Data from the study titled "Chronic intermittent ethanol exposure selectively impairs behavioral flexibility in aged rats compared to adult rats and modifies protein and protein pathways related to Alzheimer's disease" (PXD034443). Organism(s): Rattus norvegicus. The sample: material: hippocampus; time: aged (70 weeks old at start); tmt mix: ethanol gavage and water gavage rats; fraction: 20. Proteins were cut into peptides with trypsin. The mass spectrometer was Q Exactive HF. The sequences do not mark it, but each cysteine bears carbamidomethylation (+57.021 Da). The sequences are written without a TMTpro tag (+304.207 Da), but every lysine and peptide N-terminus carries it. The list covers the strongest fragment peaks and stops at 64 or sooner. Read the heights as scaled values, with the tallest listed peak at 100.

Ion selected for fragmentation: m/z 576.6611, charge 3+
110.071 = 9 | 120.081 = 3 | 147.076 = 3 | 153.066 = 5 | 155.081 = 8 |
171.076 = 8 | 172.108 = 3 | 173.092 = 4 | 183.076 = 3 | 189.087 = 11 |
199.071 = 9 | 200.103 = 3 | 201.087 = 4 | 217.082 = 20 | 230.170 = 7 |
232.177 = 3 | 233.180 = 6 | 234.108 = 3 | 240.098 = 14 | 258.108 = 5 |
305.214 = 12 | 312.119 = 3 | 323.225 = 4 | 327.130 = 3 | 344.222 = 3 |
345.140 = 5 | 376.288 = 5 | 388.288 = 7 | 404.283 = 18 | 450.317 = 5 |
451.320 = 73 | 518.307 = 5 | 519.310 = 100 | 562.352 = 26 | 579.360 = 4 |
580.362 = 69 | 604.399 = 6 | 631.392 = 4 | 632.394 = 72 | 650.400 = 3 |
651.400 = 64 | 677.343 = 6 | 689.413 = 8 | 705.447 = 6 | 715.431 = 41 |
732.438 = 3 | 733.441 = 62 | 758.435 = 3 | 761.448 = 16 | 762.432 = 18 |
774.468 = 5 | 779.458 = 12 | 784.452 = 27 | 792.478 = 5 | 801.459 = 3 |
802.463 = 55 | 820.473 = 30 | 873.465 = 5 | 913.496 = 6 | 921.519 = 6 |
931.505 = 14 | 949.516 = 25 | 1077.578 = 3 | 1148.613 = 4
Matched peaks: y1 +K = 451.320, y2 +E = 580.362, y3 +A = 651.400, y4 +Q = 779.458, b1 +V = 404.283, b2 +D = 519.310, b3 +L = 632.394, b4 +T = 733.441, b5 +S = 820.473, b6 +E = 949.516, b7 +Q = 1077.578, b8 +A = 1148.613, y2-H2O = 562.352, y4-H2O = 761.448, y4-NH3 = 762.432, b4-H2O = 715.431, b5-H2O = 802.463, b6-H2O = 931.505, a1 = 376.288, a3 = 604.399, a4 = 705.447, a5 = 792.478, a6 = 921.519, int TS-H2O = 171.076, int QA-CO = 172.108, int AE-CO = 173.092, int AE-H2O = 183.076, int TS = 189.087, int SE-H2O = 199.071, int QA = 200.103, int AE = 201.087, int SE = 217.082, int EQ-H2O = 240.098, int EQ = 258.108, int SEQ-H2O = 327.130, int SEQ = 345.140, cleaved tag = 305.214
Putative peptide: VDLTSEQAEK (prob. 99%)
Mods: only the fixed ones; Elemental formula: C62[13C]14H128N14[15N]4O26; Calculated monoisotopic mass: 1726.9598 Da; Error: +1.0 ppm; Explained intensity: 85%; Residues whose order the peaks leave open: none